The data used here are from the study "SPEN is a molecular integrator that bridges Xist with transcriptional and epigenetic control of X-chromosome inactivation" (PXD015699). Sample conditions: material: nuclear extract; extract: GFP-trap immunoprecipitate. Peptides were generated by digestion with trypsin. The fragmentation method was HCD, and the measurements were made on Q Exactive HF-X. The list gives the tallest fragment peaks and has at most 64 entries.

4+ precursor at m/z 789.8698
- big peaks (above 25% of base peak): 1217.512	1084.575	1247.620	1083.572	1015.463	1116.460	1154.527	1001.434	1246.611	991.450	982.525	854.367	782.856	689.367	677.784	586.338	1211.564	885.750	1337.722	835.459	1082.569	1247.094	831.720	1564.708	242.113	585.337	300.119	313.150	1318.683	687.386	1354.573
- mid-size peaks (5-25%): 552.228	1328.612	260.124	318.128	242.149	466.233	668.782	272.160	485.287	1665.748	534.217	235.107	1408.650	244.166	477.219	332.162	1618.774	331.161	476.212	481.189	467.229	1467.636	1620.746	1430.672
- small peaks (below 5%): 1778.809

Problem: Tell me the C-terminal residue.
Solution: M = methionine.

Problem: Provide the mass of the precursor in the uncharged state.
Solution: (m/z − 1.00728) × 4 = 3155.450 Da.

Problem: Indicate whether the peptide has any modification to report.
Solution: No, none to report.

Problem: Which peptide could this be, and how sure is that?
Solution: LASTEYAIYDHNITPLHTDFSGSSTERM (99%)

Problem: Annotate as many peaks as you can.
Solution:
242.11 int(AST-H2O)
244.17 a3
260.12 int(AST)
272.16 b3
300.12 int(STE-H2O)
318.13 int(STE)
481.19 int(STEY)
668.78 y12-H2O²⁺
677.78 y12²⁺
782.86 y14²⁺
854.37 y8
885.75 y23³⁺
991.45 y26³⁺
1001.43 y9
1015.46 y18²⁺
1116.46 y10
1154.53 y20²⁺
1217.51 y11
1354.57 y12
1467.64 y13
1564.71 y14
1665.75 y15
1778.81 y16

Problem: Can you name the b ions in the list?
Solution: b3.

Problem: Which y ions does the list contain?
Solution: y8, y9, y10, y11, y12, y13, y14, y15, y16, y18, y20, y23 and y26.

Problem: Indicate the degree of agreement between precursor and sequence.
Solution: Theoretical m/z 789.8699; mass error -0.2 ppm.